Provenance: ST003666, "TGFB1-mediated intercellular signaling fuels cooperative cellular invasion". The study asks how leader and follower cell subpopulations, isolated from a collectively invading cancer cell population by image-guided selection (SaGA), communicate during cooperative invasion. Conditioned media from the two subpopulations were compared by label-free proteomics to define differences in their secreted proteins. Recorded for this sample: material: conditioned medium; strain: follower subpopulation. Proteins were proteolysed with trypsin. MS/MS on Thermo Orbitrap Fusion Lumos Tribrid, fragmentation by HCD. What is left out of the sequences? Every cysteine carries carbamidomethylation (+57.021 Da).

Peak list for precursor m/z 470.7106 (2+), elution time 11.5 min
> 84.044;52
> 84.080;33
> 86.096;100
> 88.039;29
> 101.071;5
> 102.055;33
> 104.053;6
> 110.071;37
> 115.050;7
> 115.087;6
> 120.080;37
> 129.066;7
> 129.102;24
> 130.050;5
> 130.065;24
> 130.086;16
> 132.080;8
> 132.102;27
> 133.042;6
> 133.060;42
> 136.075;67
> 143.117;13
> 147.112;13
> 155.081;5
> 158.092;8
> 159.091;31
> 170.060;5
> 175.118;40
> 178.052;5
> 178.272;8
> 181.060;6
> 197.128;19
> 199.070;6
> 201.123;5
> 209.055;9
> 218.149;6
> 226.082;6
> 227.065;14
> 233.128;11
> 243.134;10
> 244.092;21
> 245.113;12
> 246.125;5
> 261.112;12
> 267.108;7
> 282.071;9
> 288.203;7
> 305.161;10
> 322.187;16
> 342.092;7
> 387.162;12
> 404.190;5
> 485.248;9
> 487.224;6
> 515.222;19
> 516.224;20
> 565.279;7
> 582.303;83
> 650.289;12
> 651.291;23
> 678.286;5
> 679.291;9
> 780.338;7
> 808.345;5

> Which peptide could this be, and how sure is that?
DQDPYFR
Assignment confidence: 98%
Other candidates: -

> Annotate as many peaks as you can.
m/z 84.044: Imm-Q-NH3
m/z 88.039: a1
m/z 101.071: Imm-Q
m/z 120.080: Imm-F
m/z 136.075: Imm-Y
m/z 158.092: y1-NH3
m/z 175.118: y1
m/z 226.082: b2-H2O
m/z 227.065: b2-NH3
m/z 244.092: b2
m/z 305.161: y2-NH3
m/z 322.187: y2
m/z 342.092: b3-NH3
m/z 404.190: y6-H2O++
m/z 485.248: y3
m/z 565.279: y4-NH3
m/z 582.303: y4

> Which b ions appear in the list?
b2.